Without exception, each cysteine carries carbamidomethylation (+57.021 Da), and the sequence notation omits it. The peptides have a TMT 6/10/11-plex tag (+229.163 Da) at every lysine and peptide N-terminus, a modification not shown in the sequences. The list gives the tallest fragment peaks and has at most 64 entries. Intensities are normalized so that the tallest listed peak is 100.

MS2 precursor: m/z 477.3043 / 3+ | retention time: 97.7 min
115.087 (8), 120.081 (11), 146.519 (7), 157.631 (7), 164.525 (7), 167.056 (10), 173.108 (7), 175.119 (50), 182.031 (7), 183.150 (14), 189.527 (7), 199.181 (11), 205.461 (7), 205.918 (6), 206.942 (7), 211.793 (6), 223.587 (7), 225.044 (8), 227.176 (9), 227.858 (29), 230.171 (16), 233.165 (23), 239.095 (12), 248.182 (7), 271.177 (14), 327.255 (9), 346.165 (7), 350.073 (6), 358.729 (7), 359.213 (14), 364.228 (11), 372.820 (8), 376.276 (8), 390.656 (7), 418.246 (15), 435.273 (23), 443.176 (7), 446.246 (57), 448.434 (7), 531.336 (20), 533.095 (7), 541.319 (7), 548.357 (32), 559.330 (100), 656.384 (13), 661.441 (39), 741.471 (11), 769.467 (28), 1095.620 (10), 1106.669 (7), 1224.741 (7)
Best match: ESLPLLIFLR
Conf.: 99%
Chemical formula: C66[13C]4H117N14[15N]O16
Calculated mass: 1428.8907 Da
Share of listed intensity explained: 61%
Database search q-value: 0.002
Order not fixed by the main ion series: F8-L9
Peak assignments:
115.087 8 ?
120.081 11 Imm-F
146.519 7 ?
157.631 7 ?
164.525 7 ?
167.056 10 ?
173.108 7 ?
175.119 50 y1
182.031 7 ?
183.150 14 ?
189.527 7 ?
199.181 11 int. LL-CO
205.461 7 ?
205.918 6 ?
206.942 7 ?
211.793 6 ?
223.587 7 ?
225.044 8 ?
227.176 9 int. LL
227.858 29 ?
230.171 16 whole tag
233.165 23 ?
239.095 12 ?
248.182 7 ?
271.177 14 y2-NH3
327.255 9 ?
346.165 7 ?
350.073 6 ?
358.729 7 ?
359.213 14 b1
364.228 11 ?
372.820 8 ?
376.276 8 ?
390.656 7 ?
418.246 15 a2
435.273 23 y3
443.176 7 ?
446.246 57 b2
448.434 7 ?
531.336 20 a3
533.095 7 ?
541.319 7 b3-H2O
548.357 32 y4
559.330 100 b3
656.384 13 b4
661.441 39 y5
741.471 11 a5
769.467 28 b5
1095.620 10 ?
1106.669 7 ?
1224.741 7 ?

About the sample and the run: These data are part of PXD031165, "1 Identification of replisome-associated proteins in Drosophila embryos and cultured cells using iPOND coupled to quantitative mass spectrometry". The sample analysed here came from Drosophila melanogaster. Sample details: extract: iPOND streptavidin pull-down of EdU-labelled nascent chromatin; multiplexed conditions: EdU pulse and thymidine chase replicates. The protease used was trypsin. Dissociation method: HCD.